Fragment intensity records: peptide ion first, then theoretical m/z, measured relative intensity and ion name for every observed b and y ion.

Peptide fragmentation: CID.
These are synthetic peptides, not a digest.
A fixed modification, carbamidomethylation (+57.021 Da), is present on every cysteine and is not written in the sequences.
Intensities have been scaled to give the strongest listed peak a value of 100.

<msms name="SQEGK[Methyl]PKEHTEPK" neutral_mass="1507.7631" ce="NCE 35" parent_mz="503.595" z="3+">
<x>216.098 244.166 345.140 370.682 434.730 449.735 474.256 483.256 518.265 544.273 554.311 568.788 582.822 611.315 633.310 647.344 681.836 740.357 769.420</x>
<rel_int>10 27 3 1 1 2 10 4 5 2 3 2 23 5 100 71 3 2 2</rel_int>
<ann>"b2" "y2" "b3" "y6(2+)" "y7(2+)" "b8(2+)" "y4" "y8(2+)" "b9(2+)" "b5" "y9(2+)" "b10(2+)" "y10(2+)" "y5" "b11(2+)" "y11(2+)" "b12(2+)" "y6" "b7"</ann>
</msms>

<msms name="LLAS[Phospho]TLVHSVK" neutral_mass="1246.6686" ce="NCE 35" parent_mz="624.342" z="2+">
<x>227.175 246.181 285.174 298.213 333.213 341.716 392.240 458.239 465.211 470.272 475.739 501.755 511.258 551.289 566.259 567.800 569.341 679.343 682.425 778.411 783.472 915.470 950.471 1002.502 1021.508 1101.570</x>
<rel_int>46 5 4 15 32 5 2 4 3 63 14 9 35 14 100 75 42 1 24 4 31 17 18 6 39 12</rel_int>
<ann>"b2" "y2" "y5(2+)" "b3" "y3" "y6(2+)" "y7(2+)" "b8(2+)" "b4" "y4" "y8(2+)" "b9(2+)" "y9(2+)" "b10(2+)" "b5" "y10(2+)" "y5" "b6" "y6" "b7" "y7" "b8" "y8" "b9" "y9" "b10"</ann>
</msms>

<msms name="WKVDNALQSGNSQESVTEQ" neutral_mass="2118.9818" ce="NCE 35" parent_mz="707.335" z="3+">
<x>276.119 315.182 377.167 414.250 478.253 521.769 529.277 550.280 563.267 607.302 643.320 650.818 692.310 714.357 779.368 820.368 822.884 827.441 872.418 907.400 922.942 955.500 967.458 987.464 1021.443 1078.465 1165.497 1293.555</x>
<rel_int>2 2 7 4 12 3 2 1 3 5 8 2 8 5 8 3 2 8 20 4 20 8 1 100 1 5 15 2</rel_int>
<ann>"y2" "b2" "y3" "b3" "b8(2+)" "b9(2+)" "b4" "b10(2+)" "y5" "b11(2+)" "b5" "b12(2+)" "y6" "b6" "b14(2+)" "y7" "b15(2+)" "b7" "b16(2+)" "y8" "b17(2+)" "b8" "y18(2+)" "b18(2+)" "y9" "y10" "y11" "y12"</ann>
</msms>

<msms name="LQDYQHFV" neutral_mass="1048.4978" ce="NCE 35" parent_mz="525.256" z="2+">
<x>242.150 265.155 357.177 393.182 402.214 466.717 468.714 530.272 648.299 693.336 785.358 808.362 932.426 936.421</x>
<rel_int>32 5 11 3 11 15 13 2 3 15 7 100 1 3</rel_int>
<ann>"b2" "y2" "b3" "b6(2+)" "y3" "b7(2+)" "y7(2+)" "y4" "b5" "y5" "b6" "y6" "b7" "y7"</ann>
</msms>

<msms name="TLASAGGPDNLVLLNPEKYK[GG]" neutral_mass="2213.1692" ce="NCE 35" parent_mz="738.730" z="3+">
<x>215.139 261.156 286.176 341.182 373.208 389.708 424.219 444.245 446.730 501.267 503.272 552.314 558.288 559.814 609.348 655.341 665.890 681.357 778.409 780.425 828.951 857.462 884.411 885.973 892.452 921.491 965.007 977.518 997.495 1005.536 1096.563 1118.620 1209.647 1217.689</x>
<rel_int>7 4 10 2 4 6 5 12 2 4 2 4 2 2 1 2 1 2 33 2 11 79 3 100 16 38 3 4 8 3 7 3 5 1</rel_int>
<ann>"b2" "y1" "b3" "y4(2+)" "b4" "y5(2+)" "y2" "b5" "y6(2+)" "b6" "y7(2+)" "y3" "b7" "y8(2+)" "y9(2+)" "b8" "y10(2+)" "y4" "y5" "y12(2+)" "y13(2+)" "y14(2+)" "b10" "y15(2+)" "y6" "y16(2+)" "y17(2+)" "b19(2+)" "b11" "y7" "b12" "y8" "b13" "y9"</ann>
</msms>

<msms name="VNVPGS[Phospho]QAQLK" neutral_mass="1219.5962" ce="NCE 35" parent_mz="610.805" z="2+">
<x>214.119 260.197 313.187 377.678 388.255 406.189 410.240 454.716 459.293 467.261 504.250 561.271 587.351 754.349 811.371 833.355 908.424 961.414 1007.492 1074.498</x>
<rel_int>31 4 28 1 5 8 2 17 4 2 29 88 4 1 5 2 100 2 4 6</rel_int>
<ann>"b2" "y2" "b3" "y6(2+)" "y3" "y7(2+)" "b4" "y8(2+)" "y4" "b5" "y9(2+)" "y10(2+)" "y5" "y6" "y7" "b8" "y8" "b9" "y9" "b10"</ann>
</msms>

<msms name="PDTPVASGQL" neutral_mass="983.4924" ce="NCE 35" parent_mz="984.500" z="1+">
<x>314.135 317.182 411.187 475.251 510.256 574.320 581.293 668.325 671.372 725.346 772.420 853.405 887.447</x>
<rel_int>8 2 2 9 31 5 38 26 100 19 36 93 3</rel_int>
<ann>"b3" "y3" "b4" "y5" "b5" "y6" "b6" "b7" "y7" "b8" "y8" "b9" "y9"</ann>
</msms>

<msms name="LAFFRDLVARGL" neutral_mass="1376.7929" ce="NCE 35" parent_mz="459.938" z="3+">
<x>185.128 258.169 332.197 375.700 416.262 432.242 450.275 481.777 515.330 523.809 595.346 597.343 623.856 632.862 750.393 863.477</x>
<rel_int>10 2 2 2 16 30 9 5 9 17 5 100 16 32 1 2</rel_int>
<ann>"b2" "y5(2+)" "b3" "b6(2+)" "y4" "b7(2+)" "y8(2+)" "b8(2+)" "y5" "y9(2+)" "b10(2+)" "y10(2+)" "b11(2+)" "y11(2+)" "b6" "b7"</ann>
</msms>

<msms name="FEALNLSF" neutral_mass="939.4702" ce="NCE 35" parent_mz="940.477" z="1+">
<x>277.118 348.155 461.239 480.245 575.282 593.329 664.366 688.366 775.398 793.409</x>
<rel_int>1 9 5 9 31 10 12 100 67 2</rel_int>
<ann>"b2" "b3" "b4" "y4" "b5" "y5" "y6" "b6" "b7" "y7"</ann>
</msms>